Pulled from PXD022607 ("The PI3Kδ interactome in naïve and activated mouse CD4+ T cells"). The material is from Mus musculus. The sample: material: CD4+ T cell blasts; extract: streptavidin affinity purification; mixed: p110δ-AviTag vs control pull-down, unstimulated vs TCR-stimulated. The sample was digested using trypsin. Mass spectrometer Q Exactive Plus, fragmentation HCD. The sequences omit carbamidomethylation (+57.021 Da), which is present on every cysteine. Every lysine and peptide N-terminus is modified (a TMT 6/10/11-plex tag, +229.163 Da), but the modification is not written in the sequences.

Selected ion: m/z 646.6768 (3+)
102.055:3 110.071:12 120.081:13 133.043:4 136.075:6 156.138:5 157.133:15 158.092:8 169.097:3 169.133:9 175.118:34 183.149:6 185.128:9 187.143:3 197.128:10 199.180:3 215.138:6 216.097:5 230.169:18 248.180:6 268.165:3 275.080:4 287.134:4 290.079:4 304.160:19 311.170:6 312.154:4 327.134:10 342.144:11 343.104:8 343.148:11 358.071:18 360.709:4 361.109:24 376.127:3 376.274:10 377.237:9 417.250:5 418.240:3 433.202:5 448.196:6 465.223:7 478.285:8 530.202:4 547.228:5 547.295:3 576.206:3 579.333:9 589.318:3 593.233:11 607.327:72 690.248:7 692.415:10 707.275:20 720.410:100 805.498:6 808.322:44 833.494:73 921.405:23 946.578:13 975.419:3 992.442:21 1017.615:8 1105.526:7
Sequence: FTELLLAITNCEER
Assignment confidence: 99%
Other possibilities: n/a
Calculated mass: 1937.0131 Da
Precursor error: -2.3 ppm
Backbone bonds with an ion: 13 of 13
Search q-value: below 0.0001
Protein: Ubiquitin carboxyl-terminal hydrolase CYLD (Cyld, Q80TQ2)
Position in protein: 96-109
Organism: Mus musculus
Observed mass: 1937.009 Da
Peak identities: 102.055 = Imm-E, 120.081 = Imm-F, 133.043 = Imm-C(cam), 157.133 = internal-LA-CO, 158.092 = y1-NH3, 175.118 = y1, 185.128 = internal-LA, 187.143 = internal-IT-CO, 197.128 = internal-IT-H2O, 215.138 = internal-IT, 216.097 = internal-TN, 230.169 = whole tag, 275.080 = internal-NC, 287.134 = y2-NH3, 290.079 = internal-CE, 304.160 = y2, 376.127 = internal-TNC, 377.237 = b1, 433.202 = y3, 478.285 = b2, 576.206 = y4-NH3, 579.333 = a3, 589.318 = b3-H2O, 593.233 = y4, 607.327 = b3, 690.248 = y5-NH3, 692.415 = a4, 707.275 = y5, 720.410 = b4, 805.498 = a5, 808.322 = y6, 833.494 = b5, 921.405 = y7, 946.578 = b6, 975.419 = y8-NH3, 992.442 = y8, 1017.615 = b7, 1105.526 = y9